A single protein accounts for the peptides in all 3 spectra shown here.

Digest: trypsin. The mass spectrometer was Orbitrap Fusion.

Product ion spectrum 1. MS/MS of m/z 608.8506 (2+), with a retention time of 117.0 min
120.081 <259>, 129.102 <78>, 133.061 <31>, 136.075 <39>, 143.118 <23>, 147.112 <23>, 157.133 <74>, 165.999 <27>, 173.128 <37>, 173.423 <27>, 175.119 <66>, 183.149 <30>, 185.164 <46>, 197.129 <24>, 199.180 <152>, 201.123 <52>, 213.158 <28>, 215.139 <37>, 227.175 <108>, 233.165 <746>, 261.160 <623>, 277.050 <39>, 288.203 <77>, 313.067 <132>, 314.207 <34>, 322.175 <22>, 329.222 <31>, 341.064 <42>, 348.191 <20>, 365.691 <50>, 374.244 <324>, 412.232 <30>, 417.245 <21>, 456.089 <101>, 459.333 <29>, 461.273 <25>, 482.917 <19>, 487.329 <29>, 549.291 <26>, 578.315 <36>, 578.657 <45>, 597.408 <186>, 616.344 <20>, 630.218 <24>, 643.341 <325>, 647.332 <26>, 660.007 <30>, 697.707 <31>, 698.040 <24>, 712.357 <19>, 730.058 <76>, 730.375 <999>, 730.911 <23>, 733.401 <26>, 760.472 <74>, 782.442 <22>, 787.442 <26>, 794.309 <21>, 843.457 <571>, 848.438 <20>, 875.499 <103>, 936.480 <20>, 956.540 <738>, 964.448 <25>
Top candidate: FILISPEELR [near certain]
Fragment annotation: {"Imm-F": 120.081, "internal-IS-CO": 173.128, "y1": 175.119, "internal-IL-CO": 199.180, "internal-IS": 201.123, "internal-IL": 227.175, "a2": 233.165, "b2": 261.160, "y2": 288.203, "internal-LIS": 314.207, "y5^2": 322.175, "y6^2": 365.691, "b3": 374.244, "y3": 417.245, "a4": 459.333, "b4": 487.329, "y5": 643.341, "y6-H2O": 712.357, "y6": 730.375, "b7-H2O": 782.442, "y7": 843.457, "y8": 956.540}

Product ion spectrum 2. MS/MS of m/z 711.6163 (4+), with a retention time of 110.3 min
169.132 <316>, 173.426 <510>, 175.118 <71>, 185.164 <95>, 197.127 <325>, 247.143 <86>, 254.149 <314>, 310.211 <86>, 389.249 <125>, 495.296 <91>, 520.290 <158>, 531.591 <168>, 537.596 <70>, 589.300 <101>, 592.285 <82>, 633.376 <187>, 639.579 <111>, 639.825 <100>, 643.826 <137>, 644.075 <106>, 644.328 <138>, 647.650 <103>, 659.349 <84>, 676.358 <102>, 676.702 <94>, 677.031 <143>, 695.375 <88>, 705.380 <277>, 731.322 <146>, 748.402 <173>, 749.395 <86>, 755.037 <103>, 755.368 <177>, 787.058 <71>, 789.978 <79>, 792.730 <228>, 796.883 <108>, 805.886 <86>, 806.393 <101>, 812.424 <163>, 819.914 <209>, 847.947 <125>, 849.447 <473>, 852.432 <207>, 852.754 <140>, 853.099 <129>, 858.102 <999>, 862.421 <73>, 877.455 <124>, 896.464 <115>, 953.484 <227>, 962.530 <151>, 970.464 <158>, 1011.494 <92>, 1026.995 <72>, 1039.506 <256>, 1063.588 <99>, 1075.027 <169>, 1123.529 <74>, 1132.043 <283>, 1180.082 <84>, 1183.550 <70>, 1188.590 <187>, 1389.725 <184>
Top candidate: ASIPVINAGDGGHQHPTQTLTDLMTIR [near certain]
Fragment annotation: {"internal-PV-CO": 169.132, "y1": 175.118, "internal-PV": 197.127, "b3-H2O": 254.149, "internal-IPV": 310.211, "y3": 389.249, "internal-PVINA": 495.296, "y4": 520.290, "y5": 633.376, "y24^4": 643.826, "y24^4 13C": 644.075, "y24^4 13C2": 644.328, "y12^2": 695.375, "y6": 748.402, "y21^3": 755.037, "y21^3 13C": 755.368, "y22^3": 792.730, "y7": 849.447, "b25^3": 852.754, "y24^3": 858.102, "y15^2": 896.464, "y17^2": 953.484, "y8": 962.530, "y19^2": 1039.506, "y9": 1063.588, "y20^2": 1075.027, "y21-NH3^2": 1123.529, "y21^2": 1132.043, "y22-NH3^2": 1180.082, "y22^2": 1188.590, "y12": 1389.725}

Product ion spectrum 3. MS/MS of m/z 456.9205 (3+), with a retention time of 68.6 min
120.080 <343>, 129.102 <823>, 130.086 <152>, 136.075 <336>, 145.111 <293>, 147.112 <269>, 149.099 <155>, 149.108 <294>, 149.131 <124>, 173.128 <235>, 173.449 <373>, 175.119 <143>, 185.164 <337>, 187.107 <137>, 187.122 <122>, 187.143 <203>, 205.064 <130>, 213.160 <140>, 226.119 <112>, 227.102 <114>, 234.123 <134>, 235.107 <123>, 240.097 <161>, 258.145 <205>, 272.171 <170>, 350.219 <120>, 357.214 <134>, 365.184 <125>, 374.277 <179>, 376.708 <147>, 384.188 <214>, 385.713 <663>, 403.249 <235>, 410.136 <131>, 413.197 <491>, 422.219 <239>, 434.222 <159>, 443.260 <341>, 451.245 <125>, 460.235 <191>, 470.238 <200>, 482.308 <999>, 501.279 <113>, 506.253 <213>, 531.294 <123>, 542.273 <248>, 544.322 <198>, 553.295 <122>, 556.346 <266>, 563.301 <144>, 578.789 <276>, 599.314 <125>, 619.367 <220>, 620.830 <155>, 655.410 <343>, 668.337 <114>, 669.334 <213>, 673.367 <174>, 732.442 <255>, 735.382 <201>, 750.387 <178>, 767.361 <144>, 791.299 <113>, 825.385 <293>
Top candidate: KDMYVLHPLPR [near certain]
Fragment annotation: {"Imm-Y": 136.075, "y1": 175.119, "b2-H2O": 226.119, "b2-NH3": 227.102, "y2": 272.171, "precursor-NH3^3": 451.245, "y4": 482.308, "y5": 619.367, "y10^2": 620.830, "b6": 750.387}
Probably mixed in: SGIVLPGAAK (2+), giving y1 147.112, b3 258.145, b4 357.214, y5 443.260, y6 556.346, y7 655.410

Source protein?
Aspartate carbamoyltransferase (pyrB, C0D9D2, [Clostridium] asparagiforme).

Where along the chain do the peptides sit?
ASIPVINAGDGGHQHPTQTLTDLMTIR (115-141), FILISPEELR (179-188), KDMYVLHPLPR (256-266).

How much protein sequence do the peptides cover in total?
48 of 307 residues; coverage 16%.